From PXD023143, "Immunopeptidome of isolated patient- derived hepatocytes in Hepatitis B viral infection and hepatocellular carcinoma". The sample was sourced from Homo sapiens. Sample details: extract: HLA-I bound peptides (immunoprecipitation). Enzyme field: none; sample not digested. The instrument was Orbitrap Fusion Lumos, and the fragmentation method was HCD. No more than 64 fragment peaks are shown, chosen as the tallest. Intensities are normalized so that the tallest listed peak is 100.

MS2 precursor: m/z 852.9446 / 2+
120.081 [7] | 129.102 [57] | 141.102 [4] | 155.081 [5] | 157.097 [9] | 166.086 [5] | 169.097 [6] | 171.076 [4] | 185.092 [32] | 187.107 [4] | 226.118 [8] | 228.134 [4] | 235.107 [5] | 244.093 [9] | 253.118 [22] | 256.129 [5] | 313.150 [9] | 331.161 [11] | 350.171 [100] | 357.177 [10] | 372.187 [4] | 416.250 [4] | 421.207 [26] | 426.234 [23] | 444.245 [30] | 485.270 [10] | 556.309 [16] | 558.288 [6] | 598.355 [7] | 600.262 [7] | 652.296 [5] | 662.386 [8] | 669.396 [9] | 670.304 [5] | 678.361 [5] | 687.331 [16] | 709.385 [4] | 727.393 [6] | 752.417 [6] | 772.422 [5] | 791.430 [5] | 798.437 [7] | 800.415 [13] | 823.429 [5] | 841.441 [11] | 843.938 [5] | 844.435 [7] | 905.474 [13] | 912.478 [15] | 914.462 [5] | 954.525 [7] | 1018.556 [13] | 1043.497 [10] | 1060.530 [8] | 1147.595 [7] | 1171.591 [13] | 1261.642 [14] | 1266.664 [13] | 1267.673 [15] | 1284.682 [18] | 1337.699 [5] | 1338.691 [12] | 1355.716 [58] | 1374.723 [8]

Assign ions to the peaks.
350.171 y3, 1355.716 b12, 185.092 int PS, 444.245 b4, 421.207 y4, 426.234 b4-H2O, 253.118 y2, 1284.682 b11, 687.331 b6, 1267.673 b11-H2O isotope, 1261.642 y11, 1266.664 b11-H2O, 800.415 b7, 905.474 y8, 1171.591 b10, 1018.556 y9, 1338.691 b12-NH3, 331.161 b3, 485.270 int KLNE, 357.177 int LNE, 1043.497 b9, 157.097 int PS-CO, 313.150 b3-H2O, 244.093 int NE, 1374.723 y12, 662.386 y6, 844.435 p-NH3 2+, 120.081 imm F, 1147.595 y10, 558.288 b5, 169.097 int AP, 1337.699 b12-H2O, 670.304 b6-NH3, 166.086 y1, 791.430 y7, 678.361 b12 2+, 772.422 a7, 256.129 int APS, 914.462 b8, 235.107 y2-H2O, 843.938 p-H2O 2+, 416.250 a4, 372.187 int NEK, 228.134 int LN, 141.102 int AP-CO

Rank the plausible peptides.
SDKLNEINEKIAPSF
Probability correct: 99%

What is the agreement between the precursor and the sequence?
Calculated m/z 852.9438 implies an error of +1.0 ppm.

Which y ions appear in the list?
y1, y2, y3, y4, y6, y7, y8, y9, y10, y11 and y12.

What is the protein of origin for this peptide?
Carbamoyl-phosphate synthase [ammonia], mitochondrial (CPS1, P31327), residues 551 to 565.

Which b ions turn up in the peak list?
b3, b4, b5, b6, b7, b8, b9, b10, b11 and b12.